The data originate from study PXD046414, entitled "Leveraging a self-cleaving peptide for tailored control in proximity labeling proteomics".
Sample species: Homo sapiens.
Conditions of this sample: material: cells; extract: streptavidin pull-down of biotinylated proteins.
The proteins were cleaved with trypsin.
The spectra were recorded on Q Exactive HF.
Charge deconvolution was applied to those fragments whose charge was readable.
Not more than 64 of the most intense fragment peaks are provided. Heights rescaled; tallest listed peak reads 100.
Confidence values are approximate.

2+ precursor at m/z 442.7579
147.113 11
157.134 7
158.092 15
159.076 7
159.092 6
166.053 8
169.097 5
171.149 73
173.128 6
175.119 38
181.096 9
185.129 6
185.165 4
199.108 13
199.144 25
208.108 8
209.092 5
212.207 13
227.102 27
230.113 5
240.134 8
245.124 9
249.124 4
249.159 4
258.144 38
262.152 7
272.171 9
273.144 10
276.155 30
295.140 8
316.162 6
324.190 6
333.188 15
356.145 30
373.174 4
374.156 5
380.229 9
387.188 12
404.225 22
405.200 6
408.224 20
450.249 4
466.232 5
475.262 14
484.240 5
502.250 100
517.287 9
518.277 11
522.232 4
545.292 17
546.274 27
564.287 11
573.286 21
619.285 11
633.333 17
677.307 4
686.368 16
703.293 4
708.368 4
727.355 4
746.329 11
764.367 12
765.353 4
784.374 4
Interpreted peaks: 147.113 y1, 276.155 y2, 405.200 y3, 502.250 y4, 573.286 y5, 686.368 y6, 199.144 b2, 258.144 y2-H2O, 387.188 y3-H2O, 484.240 y4-H2O, 171.149 a2, 356.145 int(PEE)
Candidates: {"VVLAPEEK": "almost certain"}
Mass error: -0.3 ppm; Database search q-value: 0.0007; Order not fixed by the main ion series: none